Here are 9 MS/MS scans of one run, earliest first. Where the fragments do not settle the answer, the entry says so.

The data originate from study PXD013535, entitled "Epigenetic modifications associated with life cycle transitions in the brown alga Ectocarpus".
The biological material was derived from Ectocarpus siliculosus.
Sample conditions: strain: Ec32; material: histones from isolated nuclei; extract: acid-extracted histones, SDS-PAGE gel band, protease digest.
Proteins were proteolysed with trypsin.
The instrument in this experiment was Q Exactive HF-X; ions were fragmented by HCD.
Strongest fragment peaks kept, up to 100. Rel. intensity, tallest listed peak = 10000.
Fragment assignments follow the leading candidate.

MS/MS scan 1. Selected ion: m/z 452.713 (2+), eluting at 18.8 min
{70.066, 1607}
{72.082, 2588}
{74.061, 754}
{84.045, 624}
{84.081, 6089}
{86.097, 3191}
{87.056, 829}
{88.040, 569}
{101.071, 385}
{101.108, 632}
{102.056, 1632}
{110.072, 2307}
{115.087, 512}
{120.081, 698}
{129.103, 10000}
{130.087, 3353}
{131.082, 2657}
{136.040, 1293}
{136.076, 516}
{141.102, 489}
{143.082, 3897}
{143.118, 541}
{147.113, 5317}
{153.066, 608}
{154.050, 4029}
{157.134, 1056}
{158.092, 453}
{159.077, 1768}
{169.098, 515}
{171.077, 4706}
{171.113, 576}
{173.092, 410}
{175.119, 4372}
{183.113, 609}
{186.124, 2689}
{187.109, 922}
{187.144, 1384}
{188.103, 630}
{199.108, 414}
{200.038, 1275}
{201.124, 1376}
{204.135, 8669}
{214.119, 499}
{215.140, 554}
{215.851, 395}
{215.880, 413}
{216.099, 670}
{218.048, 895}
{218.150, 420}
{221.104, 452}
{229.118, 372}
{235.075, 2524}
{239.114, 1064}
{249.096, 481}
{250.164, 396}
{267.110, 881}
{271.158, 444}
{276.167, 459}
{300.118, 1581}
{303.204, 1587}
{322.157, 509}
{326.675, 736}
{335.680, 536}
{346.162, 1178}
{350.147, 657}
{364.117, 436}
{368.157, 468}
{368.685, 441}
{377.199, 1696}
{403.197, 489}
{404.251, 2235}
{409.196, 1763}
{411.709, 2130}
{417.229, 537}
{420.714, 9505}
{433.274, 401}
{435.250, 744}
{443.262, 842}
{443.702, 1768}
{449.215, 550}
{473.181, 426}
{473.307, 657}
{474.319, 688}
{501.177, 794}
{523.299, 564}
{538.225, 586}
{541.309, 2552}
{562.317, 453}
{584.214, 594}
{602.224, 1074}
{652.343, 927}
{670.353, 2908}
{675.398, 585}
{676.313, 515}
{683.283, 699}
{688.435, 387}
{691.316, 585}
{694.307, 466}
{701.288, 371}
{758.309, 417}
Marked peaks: 147.11 y1, 204.14 y2, 303.20 y3, 404.25 y4, 541.31 y5, 271.16 y5++, 670.35 y6, 335.68 y6++, 409.20 y7++, 235.08 b2, 364.12 b3, 501.18 b4, 602.22 b5, 701.29 b6, 758.31 b7, 129.10 y1-H2O, 130.09 y1-NH3, 186.12 y2-H2O, 187.11 y2-NH3, 523.30 y5-H2O, 652.34 y6-H2O, 326.68 y6-H2O++, 377.20 y7-CH4SO++, 171.08 b2-CH4SO, 300.12 b3-CH4SO, 538.23 b5-CH4SO, 584.21 b5-H2O, 683.28 b6-H2O, 473.18 a4, 420.71 precursor-CH4SO++, 350.15 EHT-H2O internal, 368.16 EHT internal, 72.08 immonium V, 74.06 immonium T, 84.05 immonium E-H2O, 84.08 immonium K-NH3, 101.11 immonium K, 102.06 immonium E, 110.07 immonium H
ID: SM[+15.9949]EHTVGK
Chance of being right: 0.99
From protein: Voltage dependent anion channel (VDAC, D8LG27)

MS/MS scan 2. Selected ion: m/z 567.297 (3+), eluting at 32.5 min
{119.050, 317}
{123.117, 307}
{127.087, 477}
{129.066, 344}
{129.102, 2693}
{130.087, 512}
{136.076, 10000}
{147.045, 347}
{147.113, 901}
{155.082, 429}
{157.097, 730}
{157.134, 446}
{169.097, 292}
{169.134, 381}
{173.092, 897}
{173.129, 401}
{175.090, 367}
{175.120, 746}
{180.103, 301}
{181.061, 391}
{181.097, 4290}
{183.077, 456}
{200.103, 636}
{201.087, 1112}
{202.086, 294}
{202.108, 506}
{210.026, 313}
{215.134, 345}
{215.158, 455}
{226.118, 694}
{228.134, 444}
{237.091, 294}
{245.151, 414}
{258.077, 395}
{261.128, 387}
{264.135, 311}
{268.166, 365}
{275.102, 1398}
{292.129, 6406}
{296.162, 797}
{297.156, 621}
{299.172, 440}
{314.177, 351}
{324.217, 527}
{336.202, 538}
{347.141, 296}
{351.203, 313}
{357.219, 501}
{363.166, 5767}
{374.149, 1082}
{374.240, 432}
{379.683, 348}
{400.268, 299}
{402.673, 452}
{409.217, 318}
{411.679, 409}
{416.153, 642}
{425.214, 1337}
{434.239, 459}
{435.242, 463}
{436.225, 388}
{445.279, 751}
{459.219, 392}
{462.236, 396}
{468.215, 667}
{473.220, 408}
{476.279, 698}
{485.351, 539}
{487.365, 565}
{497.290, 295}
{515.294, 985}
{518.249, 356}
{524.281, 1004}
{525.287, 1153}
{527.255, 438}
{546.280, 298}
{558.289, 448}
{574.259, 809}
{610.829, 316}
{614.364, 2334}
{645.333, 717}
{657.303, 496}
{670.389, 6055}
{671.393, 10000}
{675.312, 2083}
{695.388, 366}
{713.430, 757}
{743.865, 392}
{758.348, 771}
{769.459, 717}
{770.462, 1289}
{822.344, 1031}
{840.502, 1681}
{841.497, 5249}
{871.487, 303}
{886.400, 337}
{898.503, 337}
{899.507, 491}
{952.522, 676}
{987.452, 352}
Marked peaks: 147.11 y1, 400.27 y3, 515.29 y4, 614.36 y5, 713.43 y6, 357.22 y6++, 871.49 y8, 416.15 b3, 886.40 b9, 987.45 b10, 129.10 y1-H2O, 130.09 y1-NH3, 299.17 y5-NH3++, 136.08 immonium Y
ID: YDHVGVGTGTVVN[+0.9840]RPK
Chance of being right: 0.65
Also possible: something else (0.35)

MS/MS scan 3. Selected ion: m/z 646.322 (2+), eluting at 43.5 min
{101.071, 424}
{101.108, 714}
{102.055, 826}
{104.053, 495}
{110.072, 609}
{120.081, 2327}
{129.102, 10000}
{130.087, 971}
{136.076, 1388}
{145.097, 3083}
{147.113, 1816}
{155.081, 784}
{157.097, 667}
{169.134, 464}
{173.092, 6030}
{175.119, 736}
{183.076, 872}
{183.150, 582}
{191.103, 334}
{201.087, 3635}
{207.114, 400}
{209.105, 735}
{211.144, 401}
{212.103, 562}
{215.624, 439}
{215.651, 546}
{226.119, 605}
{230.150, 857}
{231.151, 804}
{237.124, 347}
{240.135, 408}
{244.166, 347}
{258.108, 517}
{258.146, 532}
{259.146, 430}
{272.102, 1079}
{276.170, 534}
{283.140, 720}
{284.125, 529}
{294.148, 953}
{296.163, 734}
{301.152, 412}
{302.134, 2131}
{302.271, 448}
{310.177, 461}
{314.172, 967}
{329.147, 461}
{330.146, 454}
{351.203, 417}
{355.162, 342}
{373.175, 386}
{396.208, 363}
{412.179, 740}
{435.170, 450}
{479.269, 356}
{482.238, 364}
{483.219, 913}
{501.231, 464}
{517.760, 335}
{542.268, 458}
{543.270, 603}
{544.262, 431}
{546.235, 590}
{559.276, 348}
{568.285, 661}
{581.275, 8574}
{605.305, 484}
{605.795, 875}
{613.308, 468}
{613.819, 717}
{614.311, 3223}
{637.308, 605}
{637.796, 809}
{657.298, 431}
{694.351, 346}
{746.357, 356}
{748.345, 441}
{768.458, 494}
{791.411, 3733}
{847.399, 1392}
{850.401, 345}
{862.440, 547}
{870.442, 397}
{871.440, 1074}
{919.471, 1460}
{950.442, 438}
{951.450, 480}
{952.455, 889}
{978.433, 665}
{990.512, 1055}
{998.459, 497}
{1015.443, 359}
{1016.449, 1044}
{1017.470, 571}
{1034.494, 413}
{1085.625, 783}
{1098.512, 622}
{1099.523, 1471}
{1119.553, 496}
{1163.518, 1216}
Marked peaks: 147.11 y1, 310.18 y2, 581.28 y4, 694.35 y5, 791.41 y6, 396.21 y6++, 862.44 y7, 919.47 y8, 990.51 y9, 1119.55 y10, 173.09 b2, 302.13 b3, 373.18 b4, 501.23 b6, 129.10 y1-H2O, 130.09 y1-NH3, 155.08 b2-H2O, 284.13 b3-H2O, 355.16 b4-H2O, 412.18 b5-H2O, 483.22 b6-H2O, 145.10 a2, 637.31 precursor-H2O++, 226.12 GAP internal, 258.11 EAG internal, 329.15 AEAG internal, 435.17 PC[+71.0371]Y internal, 101.11 immonium K, 102.06 immonium E, 136.08 immonium Y
ID: TAEAGAPIPC[+71.0371]YK
Chance of being right: 0.75
Also possible: something else (0.25)

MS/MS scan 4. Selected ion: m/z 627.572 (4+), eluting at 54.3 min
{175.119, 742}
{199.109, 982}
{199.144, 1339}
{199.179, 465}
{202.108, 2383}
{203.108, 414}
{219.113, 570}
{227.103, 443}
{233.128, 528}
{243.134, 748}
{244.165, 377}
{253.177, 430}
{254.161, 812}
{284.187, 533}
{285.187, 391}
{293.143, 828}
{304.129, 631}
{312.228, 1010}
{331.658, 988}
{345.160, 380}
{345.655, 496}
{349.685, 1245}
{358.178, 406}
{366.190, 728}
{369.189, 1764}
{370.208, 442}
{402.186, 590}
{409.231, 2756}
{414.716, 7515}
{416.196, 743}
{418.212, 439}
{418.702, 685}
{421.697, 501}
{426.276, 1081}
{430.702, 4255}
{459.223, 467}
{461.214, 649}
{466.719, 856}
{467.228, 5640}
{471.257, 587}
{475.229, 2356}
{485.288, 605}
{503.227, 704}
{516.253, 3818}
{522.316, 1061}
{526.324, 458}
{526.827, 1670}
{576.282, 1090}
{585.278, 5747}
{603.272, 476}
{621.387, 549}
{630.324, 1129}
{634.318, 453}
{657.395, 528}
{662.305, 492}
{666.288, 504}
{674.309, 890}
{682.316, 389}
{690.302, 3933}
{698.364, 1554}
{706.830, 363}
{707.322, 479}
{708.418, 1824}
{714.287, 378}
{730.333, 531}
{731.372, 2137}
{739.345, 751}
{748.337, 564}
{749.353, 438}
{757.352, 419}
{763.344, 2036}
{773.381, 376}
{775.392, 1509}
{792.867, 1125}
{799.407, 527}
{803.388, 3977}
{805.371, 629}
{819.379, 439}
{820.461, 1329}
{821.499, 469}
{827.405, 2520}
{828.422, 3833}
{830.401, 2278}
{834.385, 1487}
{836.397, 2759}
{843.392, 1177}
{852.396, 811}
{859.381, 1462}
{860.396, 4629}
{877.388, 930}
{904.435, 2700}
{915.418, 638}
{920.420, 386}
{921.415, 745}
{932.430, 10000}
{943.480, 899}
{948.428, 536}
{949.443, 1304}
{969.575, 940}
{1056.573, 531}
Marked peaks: 175.12 y1, 409.23 y3, 522.32 y4, 621.39 y5, 708.42 y6, 821.50 y7, 706.83 b12++, 757.35 b13++, 792.87 b14++, 843.39 b15++, 199.11 b4-NH3++, 748.34 b13-H2O++, 834.39 b15-H2O++
ID: KLDGSEFSNRYDTATISVLPHR via the M+1 peak
Chance of being right: 0.85
Also possible: something else (0.15)
From protein: RRM domain-containing protein (Esi_0053_0089, D8LPT5)

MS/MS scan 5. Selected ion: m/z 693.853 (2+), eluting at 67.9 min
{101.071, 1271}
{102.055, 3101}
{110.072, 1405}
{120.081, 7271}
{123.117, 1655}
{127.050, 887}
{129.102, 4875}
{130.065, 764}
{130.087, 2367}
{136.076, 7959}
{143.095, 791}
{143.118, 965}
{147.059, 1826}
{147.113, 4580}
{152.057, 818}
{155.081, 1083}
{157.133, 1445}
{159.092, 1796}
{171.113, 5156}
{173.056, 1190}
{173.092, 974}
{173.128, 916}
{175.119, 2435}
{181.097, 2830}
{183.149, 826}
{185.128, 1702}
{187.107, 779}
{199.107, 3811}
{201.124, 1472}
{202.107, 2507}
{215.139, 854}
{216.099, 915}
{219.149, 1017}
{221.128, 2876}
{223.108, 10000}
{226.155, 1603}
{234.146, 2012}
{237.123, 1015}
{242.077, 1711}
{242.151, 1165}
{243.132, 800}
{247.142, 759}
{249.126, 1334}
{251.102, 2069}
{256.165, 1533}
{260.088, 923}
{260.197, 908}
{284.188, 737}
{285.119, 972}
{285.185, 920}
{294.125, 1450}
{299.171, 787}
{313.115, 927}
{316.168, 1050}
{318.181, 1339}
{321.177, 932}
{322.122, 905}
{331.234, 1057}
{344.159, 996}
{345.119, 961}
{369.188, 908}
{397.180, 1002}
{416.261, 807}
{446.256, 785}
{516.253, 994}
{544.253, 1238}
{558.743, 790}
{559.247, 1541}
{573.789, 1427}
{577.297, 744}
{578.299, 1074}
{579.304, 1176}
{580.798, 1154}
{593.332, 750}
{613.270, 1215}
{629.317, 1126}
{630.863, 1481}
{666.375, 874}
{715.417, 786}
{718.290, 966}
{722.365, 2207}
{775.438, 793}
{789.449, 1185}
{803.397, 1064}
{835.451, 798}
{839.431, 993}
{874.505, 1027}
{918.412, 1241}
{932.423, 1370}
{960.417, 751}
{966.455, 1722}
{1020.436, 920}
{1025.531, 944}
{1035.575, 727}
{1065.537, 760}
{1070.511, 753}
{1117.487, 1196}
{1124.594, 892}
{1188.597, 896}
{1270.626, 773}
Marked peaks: 147.11 y1, 260.20 y2, 331.23 y3, 446.26 y4, 593.33 y5, 839.43 y7, 1025.53 y9, 1188.60 y10, 199.11 b2, 129.10 y1-H2O, 130.09 y1-NH3, 775.44 y7-CH4SO, 874.51 y8-CH4SO, 1124.59 y10-CH4SO, 181.10 b2-H2O, 344.16 b3-H2O, 171.11 a2, 120.08 immonium F, 136.08 immonium Y
ID: PTYSVM[+15.9949]VFDAIK
Chance of being right: 0.99
From protein: H15 domain-containing protein (Esi_0057_0056, D7G4I5)

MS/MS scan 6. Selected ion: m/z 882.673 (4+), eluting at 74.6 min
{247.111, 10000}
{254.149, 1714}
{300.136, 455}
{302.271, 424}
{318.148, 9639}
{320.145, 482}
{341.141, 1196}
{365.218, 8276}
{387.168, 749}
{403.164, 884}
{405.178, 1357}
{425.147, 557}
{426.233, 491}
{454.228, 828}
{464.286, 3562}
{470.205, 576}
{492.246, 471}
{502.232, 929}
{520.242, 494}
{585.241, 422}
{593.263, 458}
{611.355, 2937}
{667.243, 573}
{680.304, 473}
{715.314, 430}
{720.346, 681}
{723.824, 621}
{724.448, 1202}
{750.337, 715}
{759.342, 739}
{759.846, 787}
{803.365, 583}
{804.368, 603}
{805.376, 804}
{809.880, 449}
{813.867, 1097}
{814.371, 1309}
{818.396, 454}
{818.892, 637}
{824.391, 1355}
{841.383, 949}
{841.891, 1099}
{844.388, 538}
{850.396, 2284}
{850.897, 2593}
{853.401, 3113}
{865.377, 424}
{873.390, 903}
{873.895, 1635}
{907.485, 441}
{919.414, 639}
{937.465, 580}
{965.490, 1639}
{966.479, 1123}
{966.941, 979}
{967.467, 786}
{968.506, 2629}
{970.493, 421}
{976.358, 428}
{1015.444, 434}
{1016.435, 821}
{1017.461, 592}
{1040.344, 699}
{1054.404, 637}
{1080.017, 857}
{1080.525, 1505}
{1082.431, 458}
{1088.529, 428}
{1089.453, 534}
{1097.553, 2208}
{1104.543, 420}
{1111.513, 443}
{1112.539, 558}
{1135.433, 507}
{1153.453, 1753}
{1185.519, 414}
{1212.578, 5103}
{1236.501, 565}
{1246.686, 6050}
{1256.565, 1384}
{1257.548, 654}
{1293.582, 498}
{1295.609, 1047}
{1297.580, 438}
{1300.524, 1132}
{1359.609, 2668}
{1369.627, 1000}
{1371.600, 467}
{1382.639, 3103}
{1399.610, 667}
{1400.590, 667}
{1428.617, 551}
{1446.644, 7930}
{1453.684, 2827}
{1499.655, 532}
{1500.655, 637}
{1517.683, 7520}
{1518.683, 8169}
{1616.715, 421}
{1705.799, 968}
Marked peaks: nothing assigned
ID: no peptide assigned

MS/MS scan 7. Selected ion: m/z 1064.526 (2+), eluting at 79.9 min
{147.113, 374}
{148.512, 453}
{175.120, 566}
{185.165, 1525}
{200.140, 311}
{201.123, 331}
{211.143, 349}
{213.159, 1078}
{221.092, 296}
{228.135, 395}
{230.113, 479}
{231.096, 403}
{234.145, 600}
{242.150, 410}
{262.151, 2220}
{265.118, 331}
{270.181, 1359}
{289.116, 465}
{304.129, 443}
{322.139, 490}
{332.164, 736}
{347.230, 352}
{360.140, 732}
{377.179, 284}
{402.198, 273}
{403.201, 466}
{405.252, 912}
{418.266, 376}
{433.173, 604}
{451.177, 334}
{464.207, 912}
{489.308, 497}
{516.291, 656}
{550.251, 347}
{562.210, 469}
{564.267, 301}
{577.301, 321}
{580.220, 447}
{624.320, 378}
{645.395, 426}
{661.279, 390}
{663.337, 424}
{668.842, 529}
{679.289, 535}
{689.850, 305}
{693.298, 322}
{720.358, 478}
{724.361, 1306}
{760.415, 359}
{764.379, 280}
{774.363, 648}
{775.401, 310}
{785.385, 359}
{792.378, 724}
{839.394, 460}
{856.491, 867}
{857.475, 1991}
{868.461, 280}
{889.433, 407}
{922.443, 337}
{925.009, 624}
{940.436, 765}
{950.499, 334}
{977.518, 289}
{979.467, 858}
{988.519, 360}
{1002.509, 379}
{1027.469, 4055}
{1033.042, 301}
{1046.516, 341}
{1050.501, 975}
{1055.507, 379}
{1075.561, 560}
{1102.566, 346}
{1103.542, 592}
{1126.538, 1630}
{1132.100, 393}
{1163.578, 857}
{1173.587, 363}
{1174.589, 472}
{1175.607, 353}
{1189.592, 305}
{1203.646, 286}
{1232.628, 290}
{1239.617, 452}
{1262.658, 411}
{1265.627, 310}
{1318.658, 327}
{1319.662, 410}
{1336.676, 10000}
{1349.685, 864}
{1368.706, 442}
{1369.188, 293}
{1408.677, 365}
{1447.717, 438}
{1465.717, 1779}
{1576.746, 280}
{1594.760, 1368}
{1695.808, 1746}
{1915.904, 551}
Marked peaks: 175.12 y1, 262.15 y2, 377.18 y3, 464.21 y4, 577.30 y5, 724.36 y6, 839.39 y7, 940.44 y8, 1027.47 y9, 1126.54 y10, 1239.62 y11, 1336.68 y12, 668.84 y12++, 1465.72 y13, 1594.76 y14, 1695.81 y15, 1915.90 y17, 213.16 b2, 270.18 b3, 663.34 b6, 792.38 b7, 889.43 b8, 1002.51 b9, 1318.66 y12-H2O, 1319.66 y12-NH3, 1447.72 y13-H2O, 1576.75 y14-H2O, 774.36 b7-H2O, 185.17 a2, 764.38 a7, 201.12 IS internal, 211.14 PL internal, 221.09 GY internal, 231.10 TE internal, 265.12 YT internal, 304.13 GYT-H2O internal, 322.14 GYT internal, 360.14 TEE internal
ID: VIGYTEEPLVSTDFISDSR
Chance of being right: 0.99
From protein: Glyceraldehyde-3-phosphate dehydrogenase (GAP, D7FSU9)

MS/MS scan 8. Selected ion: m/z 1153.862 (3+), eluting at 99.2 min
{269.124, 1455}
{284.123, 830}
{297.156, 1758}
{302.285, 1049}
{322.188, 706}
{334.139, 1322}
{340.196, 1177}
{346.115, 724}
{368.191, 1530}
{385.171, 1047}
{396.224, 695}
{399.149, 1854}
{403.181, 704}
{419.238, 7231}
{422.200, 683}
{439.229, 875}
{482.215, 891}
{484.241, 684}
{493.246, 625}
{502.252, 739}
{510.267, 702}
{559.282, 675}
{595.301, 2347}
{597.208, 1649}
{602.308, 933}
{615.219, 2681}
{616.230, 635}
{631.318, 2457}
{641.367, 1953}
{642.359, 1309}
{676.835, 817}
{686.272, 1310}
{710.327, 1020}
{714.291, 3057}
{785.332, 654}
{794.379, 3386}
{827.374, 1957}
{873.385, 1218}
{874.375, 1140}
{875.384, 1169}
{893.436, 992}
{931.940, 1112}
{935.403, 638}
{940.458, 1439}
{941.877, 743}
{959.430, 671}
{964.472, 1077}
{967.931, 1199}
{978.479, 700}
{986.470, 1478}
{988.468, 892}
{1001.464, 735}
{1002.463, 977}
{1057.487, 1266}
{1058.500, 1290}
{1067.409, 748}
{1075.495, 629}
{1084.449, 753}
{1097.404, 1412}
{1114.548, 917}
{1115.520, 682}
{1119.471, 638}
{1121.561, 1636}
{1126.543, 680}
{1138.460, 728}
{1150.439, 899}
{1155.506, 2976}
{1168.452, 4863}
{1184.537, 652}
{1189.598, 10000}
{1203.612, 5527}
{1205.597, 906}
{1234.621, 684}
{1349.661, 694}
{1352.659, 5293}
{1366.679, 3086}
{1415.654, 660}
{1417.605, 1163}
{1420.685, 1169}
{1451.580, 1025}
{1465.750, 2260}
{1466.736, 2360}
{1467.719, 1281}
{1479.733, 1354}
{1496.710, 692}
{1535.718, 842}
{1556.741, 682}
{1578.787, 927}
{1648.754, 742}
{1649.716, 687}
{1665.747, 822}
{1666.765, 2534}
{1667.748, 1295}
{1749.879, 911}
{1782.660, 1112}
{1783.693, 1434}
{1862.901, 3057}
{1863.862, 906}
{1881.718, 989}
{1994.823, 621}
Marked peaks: 322.19 y2, 419.24 y3, 631.32 y5, 794.38 y6, 893.44 y7, 964.47 y8, 1189.60 y10, 595.30 y10++, 1352.66 y11, 676.84 y11++, 1465.75 y12, 1097.40 b10, 1168.45 b11, 1451.58 b14, 1782.66 b17, 1881.72 b18, 1994.82 b19, 1150.44 b11-H2O, 284.12 PGE internal, 297.16 QAP internal, 396.22 PQAV internal, 399.15 PGED internal, 559.28 PQAVY internal
ID: WN[+0.9840]YDGSSTGQAPGEDSEVIIYPQAVYPDPFR
Chance of being right: 0.60
Also possible: WNYDGSSTGQ[+0.9840]APGEDSEVIIYPQAVYPDPFR (0.25); something else (0.15)
From protein: Glutamine synthetase (Esi_0188_0004, D7FPA6)

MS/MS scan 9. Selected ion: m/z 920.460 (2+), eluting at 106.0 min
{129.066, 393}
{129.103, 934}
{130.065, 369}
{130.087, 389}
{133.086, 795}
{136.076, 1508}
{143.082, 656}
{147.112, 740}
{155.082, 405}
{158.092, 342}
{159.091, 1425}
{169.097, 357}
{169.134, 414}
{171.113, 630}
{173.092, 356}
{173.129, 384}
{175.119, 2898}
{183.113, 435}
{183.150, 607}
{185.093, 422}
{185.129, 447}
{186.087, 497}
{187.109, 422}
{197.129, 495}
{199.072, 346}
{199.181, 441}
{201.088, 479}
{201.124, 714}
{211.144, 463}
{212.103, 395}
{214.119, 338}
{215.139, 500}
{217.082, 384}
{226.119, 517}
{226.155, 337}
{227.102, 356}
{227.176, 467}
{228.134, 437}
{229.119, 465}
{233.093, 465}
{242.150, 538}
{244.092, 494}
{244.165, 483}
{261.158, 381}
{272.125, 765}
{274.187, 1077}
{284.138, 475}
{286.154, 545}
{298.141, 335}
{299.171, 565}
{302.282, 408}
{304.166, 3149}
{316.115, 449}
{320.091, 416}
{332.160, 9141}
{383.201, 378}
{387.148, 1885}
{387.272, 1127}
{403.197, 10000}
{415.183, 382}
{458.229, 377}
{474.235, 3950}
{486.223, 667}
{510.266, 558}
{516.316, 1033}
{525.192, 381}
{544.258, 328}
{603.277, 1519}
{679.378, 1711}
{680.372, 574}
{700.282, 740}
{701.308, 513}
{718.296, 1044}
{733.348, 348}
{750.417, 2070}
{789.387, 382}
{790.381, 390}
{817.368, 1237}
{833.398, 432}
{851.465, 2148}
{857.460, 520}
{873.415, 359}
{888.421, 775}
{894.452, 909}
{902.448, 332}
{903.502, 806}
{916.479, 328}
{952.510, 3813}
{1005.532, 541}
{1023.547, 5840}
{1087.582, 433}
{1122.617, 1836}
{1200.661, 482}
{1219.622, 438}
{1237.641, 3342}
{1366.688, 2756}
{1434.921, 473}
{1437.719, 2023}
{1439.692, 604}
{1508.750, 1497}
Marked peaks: 175.12 y1, 274.19 y2, 387.27 y3, 516.32 y4, 679.38 y5, 750.42 y6, 851.47 y7, 952.51 y8, 1023.55 y9, 1122.62 y10, 1237.64 y11, 1366.69 y12, 1437.72 y13, 1508.75 y14, 233.09 b2, 332.16 b3, 403.20 b4, 474.24 b5, 603.28 b6, 817.37 b8, 158.09 y1-NH3, 1005.53 y9-H2O, 1219.62 y11-H2O, 304.17 a3, 143.08 AA internal, 155.08 AT-H2O internal, 171.11 VA internal, 173.09 AT internal, 201.09 AE internal, 228.13 GVA internal, 242.15 VAA internal, 272.13 AAE internal, 299.17 GVAA internal, 316.12 AED internal, 387.15 AAED internal, 415.18 AEDV internal, 136.08 immonium Y
ID: [+27.9949]-FGVAAEDVATTAYEIVR
Chance of being right: 0.90
From protein: Superoxide dismutase (Esi_0056_0049, D8LPY1)